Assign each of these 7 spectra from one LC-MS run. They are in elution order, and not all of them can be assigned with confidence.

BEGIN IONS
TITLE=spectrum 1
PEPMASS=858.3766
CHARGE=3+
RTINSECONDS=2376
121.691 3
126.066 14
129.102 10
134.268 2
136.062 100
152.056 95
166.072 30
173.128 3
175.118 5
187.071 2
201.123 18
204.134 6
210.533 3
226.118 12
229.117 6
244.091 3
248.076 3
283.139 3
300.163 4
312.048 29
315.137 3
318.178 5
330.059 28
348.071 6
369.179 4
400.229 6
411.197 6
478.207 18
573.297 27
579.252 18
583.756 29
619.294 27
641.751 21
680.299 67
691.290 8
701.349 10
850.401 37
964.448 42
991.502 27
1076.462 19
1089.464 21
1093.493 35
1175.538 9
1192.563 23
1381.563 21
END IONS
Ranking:
1. LSSERPSS[Phospho]DGEGVVENGITTC[Carbamidomethyl]NGK, probability 50%
2. LSSERPS[Phospho]SDGEGVVENGITTC[Carbamidomethyl]NGK, probability 45%
Too few site-determining ions to place the modification firmly.
Peak labels (first sequence): {"129.102": "y1-H2O", "173.128": "a2", "187.071": "GE internal", "201.123": "b2", "204.134": "y2", "229.117": "VE internal", "244.091": "EN internal", "318.178": "y3", "478.207": "y4", "573.297": "b5", "579.252": "y5", "641.751": "b12^2", "680.299": "y6", "691.290": "b13^2", "850.401": "y8", "964.448": "y9", "1076.462": "y10-NH3", "1093.493": "y10", "1175.538": "y11-NH3", "1192.563": "y11", "1381.563": "b13"}

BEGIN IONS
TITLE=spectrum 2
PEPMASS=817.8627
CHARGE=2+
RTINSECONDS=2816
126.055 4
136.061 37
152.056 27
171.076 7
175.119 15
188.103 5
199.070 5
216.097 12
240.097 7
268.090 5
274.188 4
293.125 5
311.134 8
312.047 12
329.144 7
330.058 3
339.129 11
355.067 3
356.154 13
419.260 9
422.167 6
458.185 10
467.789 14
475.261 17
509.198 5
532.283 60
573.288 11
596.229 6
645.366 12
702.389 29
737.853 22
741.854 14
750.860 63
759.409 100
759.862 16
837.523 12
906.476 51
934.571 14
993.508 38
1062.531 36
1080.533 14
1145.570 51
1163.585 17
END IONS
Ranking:
1. QSSATS[Phospho]SFGGLGGGSVR, probability 60%
2. QSSAT[Phospho]SSFGGLGGGSVR, probability 30%
3. QSS[Phospho]ATSSFGGLGGGSVR, probability 5%
Too few site-determining ions to place the modification firmly.
Peak labels (first sequence): {"175.119": "y1", "188.103": "a2", "199.070": "b2-NH3", "216.097": "b2", "274.188": "y2", "356.154": "b4-H2O", "458.185": "b5-NH3", "475.261": "y5", "532.283": "y6", "645.366": "y7", "702.389": "y8", "759.409": "y9", "906.476": "y10", "993.508": "y11", "1062.531": "y12-H3PO4", "1163.585": "y13-H3PO4"}

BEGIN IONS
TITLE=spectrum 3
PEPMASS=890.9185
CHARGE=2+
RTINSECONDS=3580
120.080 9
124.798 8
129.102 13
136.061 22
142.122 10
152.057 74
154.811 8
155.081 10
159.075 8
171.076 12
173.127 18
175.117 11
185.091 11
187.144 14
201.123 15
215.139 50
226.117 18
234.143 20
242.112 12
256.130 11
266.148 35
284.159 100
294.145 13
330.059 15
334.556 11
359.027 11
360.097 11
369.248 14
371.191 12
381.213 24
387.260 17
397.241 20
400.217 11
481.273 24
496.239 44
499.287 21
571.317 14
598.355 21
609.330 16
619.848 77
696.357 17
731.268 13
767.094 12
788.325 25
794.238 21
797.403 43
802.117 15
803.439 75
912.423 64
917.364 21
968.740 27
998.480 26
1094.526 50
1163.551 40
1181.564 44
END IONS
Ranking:
1. ITSLSSS[Phospho]LDTSLDFSK, probability 75%
2. ITSLSS[Phospho]SLDTSLDFSK, probability 15%
Too few site-determining ions to place the modification firmly.
Peak labels (first sequence): {"120.080": "Imm-F", "129.102": "y1-H2O", "187.144": "a2", "215.139": "b2", "234.143": "y2", "284.159": "b3-H2O", "381.213": "y3", "397.241": "b4-H2O", "496.239": "y4", "609.330": "y5", "696.357": "y6", "797.403": "y7", "912.423": "y8", "1094.526": "y10-H3PO4", "1181.564": "y11-H3PO4"}

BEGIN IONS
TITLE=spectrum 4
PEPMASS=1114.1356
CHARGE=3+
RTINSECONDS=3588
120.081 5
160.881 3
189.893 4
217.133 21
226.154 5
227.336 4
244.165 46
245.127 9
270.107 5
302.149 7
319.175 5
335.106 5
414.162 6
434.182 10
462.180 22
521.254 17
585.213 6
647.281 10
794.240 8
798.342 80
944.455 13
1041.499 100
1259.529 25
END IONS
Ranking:
1. [Acetyl]-ASSSGSS[Phospho]PRPAPDENEFPFGC[Carbamidomethyl]PPTVC[Carbamidomethyl]QDPK, probability 25%
2. [Acetyl]-ASS[Phospho]SGSSPRPAPDENEFPFGC[Carbamidomethyl]PPTVC[Carbamidomethyl]QDPK, probability 10%
3. [Acetyl]-AS[Phospho]SSGSSPRPAPDENEFPFGC[Carbamidomethyl]PPTVC[Carbamidomethyl]QDPK, probability 10%
4. [Acetyl]-ASSS[Phospho]GSSPRPAPDENEFPFGC[Carbamidomethyl]PPTVC[Carbamidomethyl]QDPK, probability 5%
Too few site-determining ions to place the modification firmly.
Peak labels (first sequence): {"120.081": "Imm-F", "217.133": "FP-CO internal", "226.154": "y2-H2O", "244.165": "y2", "245.127": "FP internal", "270.107": "b3-H2O", "302.149": "PFG internal", "414.162": "b5-H2O", "462.180": "PFGC[Carbamidomethyl] internal", "521.254": "y9^2", "585.213": "PDENE internal", "647.281": "y5", "944.455": "y8", "1041.499": "y9"}

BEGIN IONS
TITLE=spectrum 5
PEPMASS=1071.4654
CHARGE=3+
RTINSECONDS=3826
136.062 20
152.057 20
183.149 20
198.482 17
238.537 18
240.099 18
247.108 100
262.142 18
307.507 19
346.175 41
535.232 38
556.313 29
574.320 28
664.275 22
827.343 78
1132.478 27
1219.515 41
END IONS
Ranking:
1. YTVPLPSPVQDSENLS[Phospho]GESGTFYEGTDDK, probability 40%
2. YTVPLPS[Phospho]PVQDSENLSGESGTFYEGTDDK, probability 30%
3. YTVPLPSPVQDS[Phospho]ENLSGESGTFYEGTDDK, probability 10%
4. YT[Phospho]VPLPSPVQDSENLSGESGTFYEGTDDK, probability 10%
Too few site-determining ions to place the modification firmly.
Peak labels (first sequence): {"247.108": "b2-H2O", "262.142": "y2", "346.175": "b3-H2O", "535.232": "y5", "556.313": "b5-H2O", "574.320": "b5", "664.275": "y6", "827.343": "y7", "1132.478": "y10", "1219.515": "y11"}

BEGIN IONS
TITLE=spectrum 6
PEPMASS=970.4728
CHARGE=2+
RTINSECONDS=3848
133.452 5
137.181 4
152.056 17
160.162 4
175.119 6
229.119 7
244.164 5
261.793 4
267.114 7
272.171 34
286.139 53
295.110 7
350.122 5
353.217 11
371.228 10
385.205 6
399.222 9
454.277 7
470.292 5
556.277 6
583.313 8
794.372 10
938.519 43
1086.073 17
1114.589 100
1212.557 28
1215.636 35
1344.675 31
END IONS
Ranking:
1. LDGLVETPTGYIES[Phospho]LPR, probability 99%
Peak labels: {"175.119": "y1", "229.119": "b2", "272.171": "y2", "286.139": "b3", "371.228": "a4", "385.205": "DGLV internal", "399.222": "b4", "454.277": "y4-H3PO4", "583.313": "y5-H3PO4", "794.372": "y6", "1114.589": "y10-H3PO4", "1212.557": "y10", "1215.636": "y11-H3PO4", "1344.675": "y12-H3PO4"}

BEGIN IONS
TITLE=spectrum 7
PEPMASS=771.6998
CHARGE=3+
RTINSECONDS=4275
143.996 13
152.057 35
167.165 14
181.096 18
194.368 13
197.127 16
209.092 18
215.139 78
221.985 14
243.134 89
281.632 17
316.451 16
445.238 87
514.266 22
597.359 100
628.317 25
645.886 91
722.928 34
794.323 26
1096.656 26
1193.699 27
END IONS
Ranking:
1. ELLVSALQELESSTSNS[Phospho]PSNK, probability 80%
Peak labels: {"215.139": "a2", "243.134": "b2", "445.238": "y4", "514.266": "y5-H3PO4", "628.317": "y6-H3PO4", "794.323": "y14^2"}

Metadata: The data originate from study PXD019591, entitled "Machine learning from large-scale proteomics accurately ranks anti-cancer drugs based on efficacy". The sample was obtained from Homo sapiens. Experimental condition: material: cancer cell line. Proteolysis: trypsin. Data were collected on Q Exactive Plus.